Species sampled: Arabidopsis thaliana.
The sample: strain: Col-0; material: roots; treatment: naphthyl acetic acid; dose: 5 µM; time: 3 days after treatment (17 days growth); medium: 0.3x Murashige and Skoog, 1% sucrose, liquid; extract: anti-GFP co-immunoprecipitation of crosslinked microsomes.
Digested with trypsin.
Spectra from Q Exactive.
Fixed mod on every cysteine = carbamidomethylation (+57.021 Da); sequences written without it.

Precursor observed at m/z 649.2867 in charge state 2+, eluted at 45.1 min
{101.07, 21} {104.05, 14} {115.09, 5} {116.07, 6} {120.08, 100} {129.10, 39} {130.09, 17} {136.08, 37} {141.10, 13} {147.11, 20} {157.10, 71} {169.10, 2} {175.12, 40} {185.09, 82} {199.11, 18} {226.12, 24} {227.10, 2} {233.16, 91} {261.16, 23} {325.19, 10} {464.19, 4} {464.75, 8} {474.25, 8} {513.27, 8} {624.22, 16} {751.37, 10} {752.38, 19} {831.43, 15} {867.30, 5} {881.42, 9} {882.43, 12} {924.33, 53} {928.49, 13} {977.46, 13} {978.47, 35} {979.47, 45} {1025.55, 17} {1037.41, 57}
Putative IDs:
1. FILGNECCER | confident, 99%
Calculated mass: 1296.5591 Da | Explained intensity: 40% | Cleavages seen: 6 of 9 | Order not fixed by the main ion series: F1-I2, N5-E6, C8-E9
Explained peaks: y1+ = 175.12, y3+ = 464.19, y4+ = 624.22, y6+ = 867.30, y7+ = 924.33, y8+ = 1037.41, b2+ = 261.16, a2+ = 233.16, imm. F = 120.08